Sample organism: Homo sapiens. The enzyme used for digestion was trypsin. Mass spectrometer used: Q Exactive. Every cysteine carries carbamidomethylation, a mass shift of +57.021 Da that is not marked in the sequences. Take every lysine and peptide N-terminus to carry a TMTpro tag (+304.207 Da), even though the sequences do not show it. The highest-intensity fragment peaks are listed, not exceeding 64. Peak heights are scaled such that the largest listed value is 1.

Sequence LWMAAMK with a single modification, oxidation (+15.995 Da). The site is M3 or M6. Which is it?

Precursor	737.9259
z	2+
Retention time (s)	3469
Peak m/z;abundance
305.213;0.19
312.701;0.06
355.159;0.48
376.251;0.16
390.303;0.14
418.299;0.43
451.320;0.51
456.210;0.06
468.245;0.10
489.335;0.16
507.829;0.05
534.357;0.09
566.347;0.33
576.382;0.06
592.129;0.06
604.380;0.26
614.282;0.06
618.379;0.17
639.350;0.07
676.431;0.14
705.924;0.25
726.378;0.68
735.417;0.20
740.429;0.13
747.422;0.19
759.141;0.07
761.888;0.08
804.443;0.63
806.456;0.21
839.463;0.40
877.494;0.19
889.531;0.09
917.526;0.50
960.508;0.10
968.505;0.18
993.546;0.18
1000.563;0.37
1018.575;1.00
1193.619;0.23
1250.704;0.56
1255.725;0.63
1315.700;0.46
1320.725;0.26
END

The site of modification is M6; the peptide is LWMAAM[+15.9949]K. The fragment evidence, b3 at 735.417, b4 at 806.456 and b5 at 877.494, agrees with M6 but not with M3.

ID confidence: 99%
Fragment annotation: intact tag = 305.213 | a1 = 390.303 | b1 = 418.299 | y1 = 451.320 | y2-CH4SO = 534.357 | a2 = 576.382 | b2 = 604.380 | y4-CH4SO = 676.431 | prec-CH4SO^2 = 705.924 | b3 = 735.417 | y4 = 740.429 | b4 = 806.456 | b5 = 877.494 | y6-CH4SO = 993.546